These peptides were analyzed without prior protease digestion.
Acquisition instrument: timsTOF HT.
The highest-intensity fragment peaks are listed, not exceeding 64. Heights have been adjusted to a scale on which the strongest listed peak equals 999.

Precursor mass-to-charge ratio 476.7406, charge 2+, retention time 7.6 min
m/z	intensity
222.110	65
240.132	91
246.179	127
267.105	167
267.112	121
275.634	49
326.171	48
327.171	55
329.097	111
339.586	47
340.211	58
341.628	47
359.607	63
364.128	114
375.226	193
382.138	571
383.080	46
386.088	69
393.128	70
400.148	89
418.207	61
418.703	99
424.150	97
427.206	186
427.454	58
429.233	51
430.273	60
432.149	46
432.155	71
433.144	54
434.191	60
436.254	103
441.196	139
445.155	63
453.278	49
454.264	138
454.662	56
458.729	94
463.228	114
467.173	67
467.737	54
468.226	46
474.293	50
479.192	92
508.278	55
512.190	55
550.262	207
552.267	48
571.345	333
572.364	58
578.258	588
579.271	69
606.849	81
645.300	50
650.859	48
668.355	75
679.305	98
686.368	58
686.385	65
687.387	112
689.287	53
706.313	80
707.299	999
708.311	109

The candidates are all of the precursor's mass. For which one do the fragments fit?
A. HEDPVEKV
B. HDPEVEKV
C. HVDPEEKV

A: HEDPVEKV.

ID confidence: confident
Assignments:
246.179: y(2) +KV
375.226: y(3) +E
474.293: y(4) +V
571.345: y(5) +P
686.368: y(6) +D
267.112: b(2) +HE
382.138: b(3) +D
479.192: b(4) +P
578.258: b(5) +V
707.299: b(6) +E
418.207: b(7) 2+ +K
668.355: y(6)-H2O
364.128: b(3)-H2O
689.287: b(6)-H2O
550.262: a(5)
679.305: a(6)
467.737: precursor-H2O 2+
468.226: precursor-NH3 2+
326.171: PVE internal
441.196: EDPV internal
454.264: PVEK internal